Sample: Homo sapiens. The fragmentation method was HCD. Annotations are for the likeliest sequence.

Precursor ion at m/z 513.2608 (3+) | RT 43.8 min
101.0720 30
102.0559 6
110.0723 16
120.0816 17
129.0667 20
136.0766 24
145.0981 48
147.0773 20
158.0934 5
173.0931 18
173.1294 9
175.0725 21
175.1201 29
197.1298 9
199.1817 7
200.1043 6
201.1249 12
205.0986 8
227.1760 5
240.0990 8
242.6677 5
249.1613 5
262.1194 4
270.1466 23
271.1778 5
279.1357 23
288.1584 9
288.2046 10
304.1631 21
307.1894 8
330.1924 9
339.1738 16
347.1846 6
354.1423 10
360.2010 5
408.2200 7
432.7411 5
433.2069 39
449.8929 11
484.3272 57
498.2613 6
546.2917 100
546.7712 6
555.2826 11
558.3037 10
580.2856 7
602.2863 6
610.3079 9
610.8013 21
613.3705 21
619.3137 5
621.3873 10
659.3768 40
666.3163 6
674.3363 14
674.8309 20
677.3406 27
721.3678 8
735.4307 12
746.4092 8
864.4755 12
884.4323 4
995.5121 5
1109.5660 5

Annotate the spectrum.
imm Q	101.0720
imm E	102.0559
imm H	110.0723
a2	145.0981
y1-NH3	158.0934
b2	173.0931
y1	175.1201
y4++	242.6677
y2-NH3	271.1778
y2	288.2046
y7++	432.7411
y4	484.3272
y8++	498.2613
y9-NH3++	546.7712
y9++	555.2826
y10-H2O++	610.3079
y10-NH3++	610.8013
y10++	619.3137
y5	621.3873
y11-H2O++	674.3363
y11-NH3++	674.8309
y6	735.4307
y7	864.4755
y8	995.5121
y9	1109.5660

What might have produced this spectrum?
TAQQNMENHPVIR, 0.99